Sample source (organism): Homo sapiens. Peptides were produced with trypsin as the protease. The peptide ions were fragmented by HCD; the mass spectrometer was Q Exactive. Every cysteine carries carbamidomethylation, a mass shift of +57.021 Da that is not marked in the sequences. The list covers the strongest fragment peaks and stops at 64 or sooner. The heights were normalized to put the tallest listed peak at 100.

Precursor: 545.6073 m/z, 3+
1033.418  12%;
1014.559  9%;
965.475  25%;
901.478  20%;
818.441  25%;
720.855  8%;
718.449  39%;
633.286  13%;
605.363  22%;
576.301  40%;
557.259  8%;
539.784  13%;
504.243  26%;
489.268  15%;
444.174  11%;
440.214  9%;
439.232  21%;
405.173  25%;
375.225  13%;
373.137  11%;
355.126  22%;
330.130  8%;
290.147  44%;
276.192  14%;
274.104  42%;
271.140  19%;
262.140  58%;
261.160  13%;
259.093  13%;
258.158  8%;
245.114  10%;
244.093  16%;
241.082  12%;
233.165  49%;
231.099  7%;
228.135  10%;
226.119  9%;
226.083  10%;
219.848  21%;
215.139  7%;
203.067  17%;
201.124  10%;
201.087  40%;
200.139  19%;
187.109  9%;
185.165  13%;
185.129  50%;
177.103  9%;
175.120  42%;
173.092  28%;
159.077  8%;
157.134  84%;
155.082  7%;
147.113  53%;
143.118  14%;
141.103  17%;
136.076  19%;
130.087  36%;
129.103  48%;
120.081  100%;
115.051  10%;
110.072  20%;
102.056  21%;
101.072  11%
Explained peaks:
y1 +K: 147.11
y2 +D: 262.14
y3 +I: 375.23
y4 +N: 489.27
y5 +S: 576.30
y6 +K(gg): 818.44
y7 +M(ox): 965.48
y8++ +I: 539.78
b2 +IA: 185.13
b5 +EEN: 557.26
y1-H2O: 129.10
y1-NH3: 130.09
y2-NH3: 245.11
y7-CH4SO: 901.48
y8-CH4SO: 1014.56
a2: 157.13
AEE internal: 330.13
EEN-H2O internal: 355.13
EEN internal: 373.14
AEEN internal: 444.17
imm. E: 102.06
Proposed sequence: IAEENIM(ox)K(gg)SNIDK
Estimated probability: 99%
Modified residues: oxidation on M7 and a diglycine remnant of ubiquitin on K8 | Elemental formula: C67H115N19O26S | Calculated mass: 1633.7981 Da | Explained intensity: 40% | Backbone bonds with an ion: 9 of 12 | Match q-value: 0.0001 | Protein's organism: Homo sapiens | Neutral mass: 1633.800 Da | Residues the ladder does not order: I1-A2, E3-N5